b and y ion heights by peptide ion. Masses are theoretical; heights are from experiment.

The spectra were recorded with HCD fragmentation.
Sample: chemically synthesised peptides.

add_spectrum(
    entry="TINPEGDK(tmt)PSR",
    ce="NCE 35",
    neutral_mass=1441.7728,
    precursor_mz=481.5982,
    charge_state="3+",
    masses=[175.1190,180.1055,215.1390,262.1510,329.1819,358.7345,359.2037,416.2479,444.7587,509.2800,557.8063,614.8278,671.3698,716.4617,888.5101],
    heights=[8.0,2.0,21.0,1.0,5.0,49.0,4.0,2.0,21.0,12.0,100.0,89.0,1.0,2.0,2.0],
    ann=["y1","y3++","b2","y2","b3","y4++","y3","y5++","y6++","y7++","y8++","y9++","y10++","y4","y6"]
)

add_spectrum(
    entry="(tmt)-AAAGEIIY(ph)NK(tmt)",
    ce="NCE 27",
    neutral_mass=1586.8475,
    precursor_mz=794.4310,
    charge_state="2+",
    masses=[301.2073,372.2444,376.2757,443.2816,490.3187,500.3030,629.3456,644.3310,733.3483,742.4297,846.4324,855.5137,959.5165,1088.5591,1098.5433,1145.5806,1212.5863,1216.6177,1287.6548],
    heights=[93.0,91.0,63.0,100.0,34.0,25.0,94.0,9.0,74.0,81.0,72.0,41.0,53.0,11.0,14.0,50.0,21.0,38.0,37.0],
    ann=["b1","b2","y1","b3","y2","b4","b5","y9++","y3","b6","y4","b7","y5","y6","b8","y7","b9","y8","y9"]
)

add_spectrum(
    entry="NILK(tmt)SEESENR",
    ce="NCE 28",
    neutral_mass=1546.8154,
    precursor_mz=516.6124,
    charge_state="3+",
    masses=[175.1190,228.1343,289.1619,341.2183,349.7418,425.6805,457.7791,505.2365,604.3094,634.2791,660.8515,698.4763,763.3217,850.3537],
    heights=[6.0,22.0,2.0,7.0,10.0,2.0,2.0,9.0,45.0,22.0,100.0,2.0,6.0,22.0],
    ann=["y1","b2","y2","b3","b4++","y7++","b6++","y4","y8++","y5","y9++","b4","y6","y7"]
)

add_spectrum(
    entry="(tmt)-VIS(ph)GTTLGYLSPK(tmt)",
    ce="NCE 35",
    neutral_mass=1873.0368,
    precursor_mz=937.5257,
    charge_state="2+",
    masses=[329.2386,376.2757,442.3227,473.3285,560.3605,673.4446,836.5079,893.5294,1006.6135,1107.6611,1265.7302],
    heights=[50.0,34.0,21.0,100.0,38.0,17.0,8.0,24.0,7.0,6.0,6.0],
    ann=["b1","y1","b2","y2","y3","y4","y5","y6","y7","y8","y10"]
)

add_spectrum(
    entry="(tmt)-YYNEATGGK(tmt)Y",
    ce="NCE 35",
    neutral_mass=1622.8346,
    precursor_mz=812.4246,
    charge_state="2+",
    masses=[393.2336,539.3391,596.3605,653.3820,670.3398,721.8876,754.4297,799.3824,825.4668,870.4195,954.5094,971.4672,1028.4886,1068.5522,1085.5101,1231.6156],
    heights=[100.0,16.0,26.0,53.0,44.0,13.0,40.0,61.0,33.0,30.0,13.0,13.0,6.0,17.0,8.0,11.0],
    ann=["b1","y2","y3","y4","b3","b9++","y5","b4","y6","b5","y7","b6","b7","y8","b8","y9"]
)

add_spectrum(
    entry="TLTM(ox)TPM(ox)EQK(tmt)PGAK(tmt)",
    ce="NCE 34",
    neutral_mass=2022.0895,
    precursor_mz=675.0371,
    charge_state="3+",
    masses=[215.1390,301.1972,316.1867,376.2757,447.3128,479.8261,504.3343,543.8554,601.3871,608.3767,681.8944,730.4208,780.9446,854.4623,904.9861],
    heights=[19.0,3.0,11.0,13.0,4.0,23.0,6.0,18.0,63.0,17.0,10.0,100.0,30.0,6.0,13.0],
    ann=["b2","y4++","b3","y1","y2","y5++","y3","y6++","y4","y7++","y8++","y9++","y10++","y11++","y12++"]
)

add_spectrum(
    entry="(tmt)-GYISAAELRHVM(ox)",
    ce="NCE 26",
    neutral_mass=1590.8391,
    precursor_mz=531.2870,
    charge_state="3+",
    masses=[166.0532,265.1216,279.6445,336.1865,400.7078,402.1806,436.2263,450.2550,471.7449,515.2609,558.2817,563.3391,595.8402,650.3711,664.3696,671.3657,713.9039,721.4082,792.4453,800.4083,871.4454,921.4879,942.4825,1029.5146],
    heights=[24.0,14.0,1.0,10.0,4.0,5.0,10.0,14.0,6.0,8.0,12.0,18.0,30.0,27.0,100.0,18.0,68.0,30.0,12.0,21.0,16.0,16.0,6.0,5.0],
    ann=["y1","y2","y4++","y5++","y6++","y3","y7++","b2","y8++","y9++","y4","b3","b9++","b4","b10++","y5","b11++","b5","b6","y6","y7","b7","y8","y9"]
)

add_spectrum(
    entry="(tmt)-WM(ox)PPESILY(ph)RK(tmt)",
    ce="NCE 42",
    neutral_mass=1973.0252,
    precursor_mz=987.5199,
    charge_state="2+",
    masses=[376.2757,416.2495,532.3768,544.8069,563.2849,706.3810,775.4065,888.4906,1001.5746,1086.5492,1088.6067,1199.6332,1217.6493,1411.7548],
    heights=[29.0,100.0,5.0,2.0,17.0,7.0,2.0,3.0,3.0,1.0,6.0,2.0,2.0,7.0],
    ann=["y1","b1","y2","y6++","b2","y9++","y3","y4","y5","b7","y6","b8","y7","y9"]
)

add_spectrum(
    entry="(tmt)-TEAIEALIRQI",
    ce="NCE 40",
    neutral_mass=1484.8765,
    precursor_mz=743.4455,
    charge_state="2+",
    masses=[331.2179,416.2616,460.2605,529.3456,531.2976,613.8690,642.4297,644.3817,677.8983,713.4669,773.4243,842.5094,844.4614,955.5935,957.5454,1026.6306,1070.6295,1155.6732],
    heights=[29.0,14.0,55.0,8.0,61.0,40.0,7.0,51.0,10.0,45.0,76.0,18.0,100.0,11.0,52.0,27.0,8.0,13.0],
    ann=["b1","y3","b2","y4","b3","b9++","y5","b4","b10++","y6","b5","y7","b6","y8","b7","y9","b8","y10"]
)

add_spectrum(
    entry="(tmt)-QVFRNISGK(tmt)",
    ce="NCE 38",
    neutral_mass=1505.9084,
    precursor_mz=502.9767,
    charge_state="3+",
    masses=[120.0811,358.2288,376.2757,380.7370,433.2972,437.7585,457.2972,520.3292,604.3656,633.4133,747.4562],
    heights=[25.0,25.0,100.0,25.0,58.3,25.0,50.0,100.0,25.0,25.0,25.0],
    ann=["immonium F","b1","y1","b4++","y2","b5++","b2","y3","b3","y4","y5"]
)

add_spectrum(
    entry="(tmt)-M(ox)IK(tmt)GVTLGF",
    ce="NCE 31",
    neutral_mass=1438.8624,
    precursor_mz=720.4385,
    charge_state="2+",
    masses=[166.0863,223.1077,336.1918,377.2056,437.2395,452.7881,490.2897,502.3224,552.8462,609.3882,637.8990,847.5475,904.5690,950.5872,1003.6375,1063.6713,1104.6852,1217.7692],
    heights=[4.0,10.0,4.0,14.0,4.0,9.0,6.0,49.0,100.0,89.0,52.0,3.0,1.0,12.0,4.0,14.0,2.0,15.0],
    ann=["y1","y2","y3","b1","y4","b4++","b2","b5++","b6++","b7++","b8++","b3","b4","y7","b5","y8","b6","b7"]
)

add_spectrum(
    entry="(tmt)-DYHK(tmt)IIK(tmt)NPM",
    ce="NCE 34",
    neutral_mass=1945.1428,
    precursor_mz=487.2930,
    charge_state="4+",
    masses=[150.0583,247.1111,323.1633,334.8640,345.1971,361.1540,372.5586,410.2533,501.7923,508.2605,529.3393,534.6583,567.3536,614.8763,645.3194,651.4226,718.4119,831.4960,944.5800],
    heights=[1.0,50.0,48.0,96.0,29.0,4.0,39.0,6.0,58.0,27.0,47.0,2.0,100.0,9.0,2.0,6.0,14.0,6.0,2.0],
    ann=["y1","y2","b3++","b4+++","b1","y3","b5+++","b6+++","b4++","b2","b7+++","y9+++","b8+++","b6++","b3","y7++","y4","y5","y6"]
)

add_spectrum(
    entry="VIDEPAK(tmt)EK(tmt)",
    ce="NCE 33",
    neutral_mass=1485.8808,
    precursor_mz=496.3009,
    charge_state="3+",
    masses=[213.1598,328.1867,376.2757,431.7917,467.3103,505.3183,515.8367,580.3580,637.8715,694.4135],
    heights=[8.0,8.0,5.0,4.0,6.0,5.0,80.0,23.0,100.0,9.0],
    ann=["b2","b3","y1","y3++","y4++","y2","y5++","y6++","y7++","y8++"]
)